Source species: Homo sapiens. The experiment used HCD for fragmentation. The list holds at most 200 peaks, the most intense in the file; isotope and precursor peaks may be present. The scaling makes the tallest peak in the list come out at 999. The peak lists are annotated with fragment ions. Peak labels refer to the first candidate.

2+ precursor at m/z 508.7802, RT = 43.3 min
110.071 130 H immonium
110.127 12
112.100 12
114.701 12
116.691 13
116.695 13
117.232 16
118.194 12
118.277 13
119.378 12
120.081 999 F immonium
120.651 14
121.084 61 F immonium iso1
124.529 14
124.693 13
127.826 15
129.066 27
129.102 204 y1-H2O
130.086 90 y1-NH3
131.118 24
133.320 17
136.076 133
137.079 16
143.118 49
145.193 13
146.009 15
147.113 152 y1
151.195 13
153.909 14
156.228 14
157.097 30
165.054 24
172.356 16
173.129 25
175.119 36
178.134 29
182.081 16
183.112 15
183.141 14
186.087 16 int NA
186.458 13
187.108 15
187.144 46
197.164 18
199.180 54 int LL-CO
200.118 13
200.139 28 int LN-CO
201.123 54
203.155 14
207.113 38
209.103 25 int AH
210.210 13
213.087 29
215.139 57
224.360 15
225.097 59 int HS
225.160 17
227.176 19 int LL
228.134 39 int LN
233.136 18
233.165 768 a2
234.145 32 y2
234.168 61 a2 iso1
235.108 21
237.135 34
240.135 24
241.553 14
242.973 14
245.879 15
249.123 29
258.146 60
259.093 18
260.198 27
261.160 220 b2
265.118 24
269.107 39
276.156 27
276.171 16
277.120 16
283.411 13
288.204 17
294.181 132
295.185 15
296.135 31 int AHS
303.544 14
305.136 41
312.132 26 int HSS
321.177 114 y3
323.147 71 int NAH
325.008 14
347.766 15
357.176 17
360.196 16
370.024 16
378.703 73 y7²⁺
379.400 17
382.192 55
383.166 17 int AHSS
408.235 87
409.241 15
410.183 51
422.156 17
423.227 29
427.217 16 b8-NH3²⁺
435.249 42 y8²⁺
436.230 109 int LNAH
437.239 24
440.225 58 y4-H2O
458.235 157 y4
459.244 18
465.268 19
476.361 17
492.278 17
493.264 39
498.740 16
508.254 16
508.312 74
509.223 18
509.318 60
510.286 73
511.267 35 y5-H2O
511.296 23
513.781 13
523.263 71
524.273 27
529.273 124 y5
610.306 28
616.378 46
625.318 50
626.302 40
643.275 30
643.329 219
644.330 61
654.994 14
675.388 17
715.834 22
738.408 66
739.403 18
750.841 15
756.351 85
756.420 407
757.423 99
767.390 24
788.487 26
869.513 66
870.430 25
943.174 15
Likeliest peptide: FLLNAHSSK
Conf.: very strong
Also possible: none
Mods: none; Chemical formula: C46H73N13O13; Calculated monoisotopic mass: 1015.5451 Da; Matched intensity: 49%; From protein: Collagen alpha-3(VI) chain (COL6A3, P12111); Protein positions: 1284-1292; Order not fixed by the main ion series: L3-N4